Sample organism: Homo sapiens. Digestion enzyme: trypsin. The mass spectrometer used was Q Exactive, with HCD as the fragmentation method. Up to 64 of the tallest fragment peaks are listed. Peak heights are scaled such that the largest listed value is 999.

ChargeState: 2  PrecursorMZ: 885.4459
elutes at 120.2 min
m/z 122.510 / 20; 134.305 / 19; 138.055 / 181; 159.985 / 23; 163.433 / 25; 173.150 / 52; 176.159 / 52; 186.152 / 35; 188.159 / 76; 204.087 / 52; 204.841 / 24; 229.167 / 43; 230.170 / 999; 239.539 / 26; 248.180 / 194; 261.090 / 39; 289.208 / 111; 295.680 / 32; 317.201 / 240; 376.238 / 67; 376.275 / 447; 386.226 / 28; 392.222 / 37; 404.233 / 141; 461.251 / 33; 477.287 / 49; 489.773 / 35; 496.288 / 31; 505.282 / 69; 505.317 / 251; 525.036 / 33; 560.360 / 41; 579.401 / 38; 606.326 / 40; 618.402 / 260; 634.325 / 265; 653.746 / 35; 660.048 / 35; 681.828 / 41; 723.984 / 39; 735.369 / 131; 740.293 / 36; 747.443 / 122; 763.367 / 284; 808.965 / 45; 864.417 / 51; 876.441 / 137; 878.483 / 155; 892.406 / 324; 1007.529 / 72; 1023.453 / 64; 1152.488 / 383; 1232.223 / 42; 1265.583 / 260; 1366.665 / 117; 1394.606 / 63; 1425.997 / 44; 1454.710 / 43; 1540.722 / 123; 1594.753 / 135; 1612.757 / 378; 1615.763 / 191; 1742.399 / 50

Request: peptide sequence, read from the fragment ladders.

The precursor is at m/z 885.4459, its charge is 2+, and its neutral mass is 1768.877 Da.

y ions, from the C-terminus, starting at water plus a proton (19.018):
y1 376.275: +357.257 = K(+229.16)
y2 505.317: +129.042 = E
y3 618.402: +113.085 = L/I
y4 747.443: +129.041 = E
y5 878.483: +131.040 = M
y6 1007.529: +129.046 = E
y? 1366.665: +359.136 = a gap (residues unknown)
Interval from the last y ion to the full peptide (MH+): 403.22 = tentatively S + S, after taking off the terminal +229.16

Here is the b series, read from the N-terminus and starting from a proton (1.007):
b1 317.201: +316.194 = S with the terminal +229.16
b2 404.233: +87.032 = S
b3 505.282: +101.049 = T
b4 634.325: +129.043 = E
b5 763.367: +129.042 = E
b6 892.406: +129.039 = E
b7 1023.453: +131.047 = M
b8 1152.488: +129.035 = E
b9 1265.583: +113.095 = L/I
b10 1394.606: +129.023 = E
Last b ion to whole peptide (MH+, less water): 357.27 = K(+229.16)

Spectrum assigned to (tmt)-SSTEEEMEIEK(tmt) (calc. 1768.881 Da). The ladders do not distinguish L from I.

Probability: 99%
Fragment assignments:
376.275 y(1)
505.317 y(2)
618.402 y(3)
747.443 y(4)
878.483 y(5)
1007.529 y(6)
1366.665 y(9)
317.201 b(1)
404.233 b(2)
505.282 b(3)
634.325 b(4)
763.367 b(5)
892.406 b(6)
1023.453 b(7)
1152.488 b(8)
1265.583 b(9)
1394.606 b(10)
386.226 b(2)-18
289.208 a(1)
376.238 a(2)
477.287 a(3)
606.326 a(4)
735.369 a(5)
864.417 a(6)
876.441 prec-18^2+
261.090 int(EM)
230.170 tag ion